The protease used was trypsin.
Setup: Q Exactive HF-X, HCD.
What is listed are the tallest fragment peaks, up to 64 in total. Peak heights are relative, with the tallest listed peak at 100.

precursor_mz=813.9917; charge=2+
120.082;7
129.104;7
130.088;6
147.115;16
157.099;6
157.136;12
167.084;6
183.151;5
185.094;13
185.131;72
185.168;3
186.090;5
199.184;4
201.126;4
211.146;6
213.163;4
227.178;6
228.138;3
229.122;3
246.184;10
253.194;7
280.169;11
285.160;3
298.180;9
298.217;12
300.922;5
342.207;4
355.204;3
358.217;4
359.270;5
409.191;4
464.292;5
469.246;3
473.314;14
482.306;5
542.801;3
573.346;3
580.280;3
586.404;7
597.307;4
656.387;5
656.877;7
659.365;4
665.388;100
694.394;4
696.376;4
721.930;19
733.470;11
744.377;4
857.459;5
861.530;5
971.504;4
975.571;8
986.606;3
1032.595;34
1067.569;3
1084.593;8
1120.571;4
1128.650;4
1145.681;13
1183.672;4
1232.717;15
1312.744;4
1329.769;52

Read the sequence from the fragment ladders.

The precursor has m/z 813.9917 and charge 2+, which gives a neutral mass of 1625.969 Da.

y ladder, starting at 19.018 for water plus a proton, read from the C-terminus:
y1 147.115: +128.097 = K
y2 246.184: +99.069 = V
y3 359.270: +113.086 = L/I
y4 473.314: +114.044 = N
y5 586.404: +113.090 = L/I
y6 733.470: +147.066 = F
y7 861.530: +128.060 = Q
y8 975.571: +114.041 = N
y9 1032.595: +57.024 = G
y10 1145.681: +113.086 = L/I
y11 1232.717: +87.036 = S
y12 1329.769: +97.052 = P
Step from the last y ion to MH+: 297.21 = a gap that this step does not resolve

From a start of one proton (1.007), the b ions read from the N-terminal end:
b2 185.131: +184.124 = a gap, perhaps A + L/I
b3 298.217: +113.086 = L/I
b5 482.306: +184.089 = a gap, perhaps P + S

These steps get as far as {184.124}LPSLGNQFLNLVK, leaving the gaps open. I and L are not distinguished.

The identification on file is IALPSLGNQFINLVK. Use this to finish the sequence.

Gap 184.124 -> IA (184.121)
Whole peptide: calculated 1625.950 Da, measured 1625.969.

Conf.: 99%
Peak identities: 147.115 y1 +K; 246.184 y2 +V; 359.270 y3 +L; 473.314 y4 +N; 586.404 y5 +I; 733.470 y6 +F; 861.530 y7 +Q; 975.571 y8 +N; 1032.595 y9 +G; 1145.681 y10 +L; 573.346 y10(2+); 1232.717 y11 +S; 1329.769 y12 +P; 665.388 y12(2+); 721.930 y13(2+) +L; 185.131 b2 +IA; 298.217 b3 +L; 482.306 b5 +PS; 129.104 y1-H2O; 130.088 y1-NH3; 1128.650 y10-NH3; 1312.744 y12-NH3; 656.387 y12-H2O(2+); 656.877 y12-NH3(2+); 464.292 b5-H2O; 157.136 a2; 157.099 int. PS-CO; 167.084 int. PS-H2O; 183.151 int. LP-CO; 185.094 int. PS; 185.168 int. LV-CO; 201.126 int. SL; 211.146 int. LP; 213.163 int. LV; 228.138 int. IN; 280.169 int. LPS-H2O; 285.160 int. LGN; 298.180 int. LPS; 355.204 int. PSLG; 469.246 int. PSLGN; 597.307 int. PSLGNQ; 120.082 Imm-F